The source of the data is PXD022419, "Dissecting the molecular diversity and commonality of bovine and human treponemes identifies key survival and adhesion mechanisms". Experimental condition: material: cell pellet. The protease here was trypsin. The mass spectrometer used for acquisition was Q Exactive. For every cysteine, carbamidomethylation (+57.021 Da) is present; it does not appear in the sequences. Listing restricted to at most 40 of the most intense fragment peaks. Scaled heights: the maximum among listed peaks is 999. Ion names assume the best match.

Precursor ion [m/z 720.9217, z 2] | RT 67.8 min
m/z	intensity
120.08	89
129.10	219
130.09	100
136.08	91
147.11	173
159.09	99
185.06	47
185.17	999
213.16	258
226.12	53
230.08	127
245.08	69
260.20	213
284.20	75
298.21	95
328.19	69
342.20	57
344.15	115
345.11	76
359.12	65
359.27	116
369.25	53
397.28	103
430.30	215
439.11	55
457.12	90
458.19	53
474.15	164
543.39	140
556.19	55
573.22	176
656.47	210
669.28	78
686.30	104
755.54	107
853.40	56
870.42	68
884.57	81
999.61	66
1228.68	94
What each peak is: {"129.10": "y1-H2O+", "130.09": "y1-NH3+", "147.11": "y1+", "185.17": "a2+", "213.16": "b2+", "230.08": "int DN", "245.08": "int DE", "260.20": "y2+", "284.20": "int LAV", "298.21": "int LLA", "328.19": "b3+", "342.20": "int EVL", "344.15": "int DEV", "345.11": "int DND", "359.12": "int NDE", "359.27": "y3+", "397.28": "int VLLA", "430.30": "y4+", "458.19": "int NDEV", "474.15": "int DNDE", "543.39": "y5+", "656.47": "y6+", "669.28": "b6-NH3+", "686.30": "b6+", "755.54": "y7+", "884.57": "y8+", "999.61": "y9+", "1228.68": "y11+"}
Likeliest peptide: IVDNDEVLLAVLK (99%)
Mass error: +3.7 ppm
Explained intensity: 82%
Residues whose order the peaks leave open: I1-V2